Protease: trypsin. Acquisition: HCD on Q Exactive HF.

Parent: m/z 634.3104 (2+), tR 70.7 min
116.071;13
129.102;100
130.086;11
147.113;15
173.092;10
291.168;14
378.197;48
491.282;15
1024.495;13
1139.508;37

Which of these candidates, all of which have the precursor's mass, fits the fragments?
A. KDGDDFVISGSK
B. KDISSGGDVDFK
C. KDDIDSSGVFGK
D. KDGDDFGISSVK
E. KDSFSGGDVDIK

A, KDGDDFVISGSK. b and y ions matched to peaks: 5 for A, 3 for B, 3 for C, 3 for D and 3 for E.

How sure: 0.99
Ions assigned:
147.113  y1
291.168  y3
378.197  y4
491.282  y5
1024.495  y10
129.102  y1-H2O
130.086  y1-NH3